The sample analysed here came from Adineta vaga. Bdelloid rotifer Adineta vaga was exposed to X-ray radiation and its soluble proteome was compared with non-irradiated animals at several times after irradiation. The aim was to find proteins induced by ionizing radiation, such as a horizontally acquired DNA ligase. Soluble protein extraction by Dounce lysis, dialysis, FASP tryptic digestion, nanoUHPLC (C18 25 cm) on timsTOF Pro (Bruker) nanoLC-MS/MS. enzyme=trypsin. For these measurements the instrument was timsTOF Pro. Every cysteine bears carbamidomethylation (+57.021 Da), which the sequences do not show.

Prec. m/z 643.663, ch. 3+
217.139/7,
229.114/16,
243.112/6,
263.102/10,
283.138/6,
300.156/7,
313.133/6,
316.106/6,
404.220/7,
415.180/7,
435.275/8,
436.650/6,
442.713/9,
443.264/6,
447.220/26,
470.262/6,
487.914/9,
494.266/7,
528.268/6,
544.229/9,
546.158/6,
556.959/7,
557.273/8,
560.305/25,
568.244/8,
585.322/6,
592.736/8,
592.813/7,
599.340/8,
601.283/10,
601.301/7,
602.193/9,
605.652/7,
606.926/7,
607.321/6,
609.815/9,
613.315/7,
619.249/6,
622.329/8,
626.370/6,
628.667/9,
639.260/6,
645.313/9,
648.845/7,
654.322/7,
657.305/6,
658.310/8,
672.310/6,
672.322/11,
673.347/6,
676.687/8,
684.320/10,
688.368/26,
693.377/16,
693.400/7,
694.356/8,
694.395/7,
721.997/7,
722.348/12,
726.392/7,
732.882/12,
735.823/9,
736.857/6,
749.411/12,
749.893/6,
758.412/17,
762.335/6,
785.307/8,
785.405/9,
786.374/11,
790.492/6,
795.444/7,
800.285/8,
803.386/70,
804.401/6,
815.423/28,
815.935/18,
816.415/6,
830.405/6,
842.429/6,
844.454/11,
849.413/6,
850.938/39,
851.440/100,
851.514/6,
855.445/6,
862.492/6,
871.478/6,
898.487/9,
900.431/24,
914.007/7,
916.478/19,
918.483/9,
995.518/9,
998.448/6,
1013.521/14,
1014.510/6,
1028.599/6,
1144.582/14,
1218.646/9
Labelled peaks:
* 447.220 = y5
* 560.305 = y6
* 688.368 = y7
* 803.386 = y8
* 916.478 = y9
* 1144.582 = y11
* 693.377 = y13(2+)
* 815.423 = y15(2+)
* 850.938 = y16(2+)
* 229.114 = b2
* 300.156 = b3
* 415.180 = b4
* 544.229 = b5
* 657.305 = b6
* 785.405 = b7
* 900.431 = b8
* 1013.521 = b9
* 786.374 = y8-17
* 842.429 = y16-17(2+)
* 898.487 = y17-18(2+)
* 995.518 = b9-18
* 732.882 = b13-18(2+)
* 470.262 = LIDQ internal
Best hit: N[Deamidated]LADEIKDLIDQLGEGGK
Match probability: 98%
Modified residues: deamidation on N1 | Molecular formula: C82H137N21O32 | Theoretical neutral mass: 1927.9739 Da | Share of listed intensity explained: 38% | Bonds covered: 12 of 17 | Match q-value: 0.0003 | Precursor neutral mass: 1927.967 Da | Order taken from the database: N1-L2, G14-K18